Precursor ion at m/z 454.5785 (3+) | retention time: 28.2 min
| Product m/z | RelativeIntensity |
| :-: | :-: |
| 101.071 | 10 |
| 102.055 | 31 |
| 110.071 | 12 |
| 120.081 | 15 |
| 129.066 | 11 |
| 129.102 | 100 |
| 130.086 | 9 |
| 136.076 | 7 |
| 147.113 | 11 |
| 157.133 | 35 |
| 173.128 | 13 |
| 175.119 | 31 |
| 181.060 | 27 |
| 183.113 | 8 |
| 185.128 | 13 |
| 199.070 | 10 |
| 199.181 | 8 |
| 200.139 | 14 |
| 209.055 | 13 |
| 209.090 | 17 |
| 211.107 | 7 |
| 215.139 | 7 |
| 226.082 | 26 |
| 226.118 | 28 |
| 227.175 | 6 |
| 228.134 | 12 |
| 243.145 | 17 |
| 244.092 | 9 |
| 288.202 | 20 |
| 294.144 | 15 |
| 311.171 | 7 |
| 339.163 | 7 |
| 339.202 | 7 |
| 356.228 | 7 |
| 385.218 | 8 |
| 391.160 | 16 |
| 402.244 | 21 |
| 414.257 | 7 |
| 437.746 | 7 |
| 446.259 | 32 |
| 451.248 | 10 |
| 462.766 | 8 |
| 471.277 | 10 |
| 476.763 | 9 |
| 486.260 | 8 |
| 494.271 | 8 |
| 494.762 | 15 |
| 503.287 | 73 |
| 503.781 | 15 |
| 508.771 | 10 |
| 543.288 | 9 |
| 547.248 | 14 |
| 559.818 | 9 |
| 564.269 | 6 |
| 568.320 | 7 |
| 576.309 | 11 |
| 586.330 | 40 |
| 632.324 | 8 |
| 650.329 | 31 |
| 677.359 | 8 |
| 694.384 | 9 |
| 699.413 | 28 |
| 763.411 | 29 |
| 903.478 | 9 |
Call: ENLNKLM(+15.99)TNLR
Chance of being right: 99%
Formula: C56H100N18O19S | Observed mass: 1360.714 Da
Ion assignments: 503.287 [y(4)], 586.330 [y(5)-64], 446.259 [y(7)^2+], 650.329 [y(5)], 102.055 [a(1)], 175.119 [y(1)], 763.411 [y(6)], 699.413 [y(6)-64], 226.082 [b(2)-18], 402.244 [y(3)], 288.202 [y(2)], 243.145 [y(4)-18^2+], 494.762 [y(8)-17^2+], 244.092 [b(2)], 559.818 [y(9)^2+], 694.384 [b(6)-18], 632.324 [y(5)-18], 494.271 [y(8)-18^2+], 486.260 [y(4)-17], 385.218 [y(3)-17], 356.228 [int. LNK], 437.746 [y(7)-17^2+], 414.257 [y(7)-64^2+], 339.163 [b(3)-18]

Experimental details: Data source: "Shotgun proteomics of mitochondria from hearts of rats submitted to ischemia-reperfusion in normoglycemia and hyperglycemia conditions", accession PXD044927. The biological material was derived from Rattus norvegicus. The sample: material: cardiac mitochondria; treatment: ex vivo ischemia-reperfusion; medium: hyperglycemic Krebs-Henseleit buffer. Proteins were subjected to digestion with trypsin. Instrument = Q Exactive HF.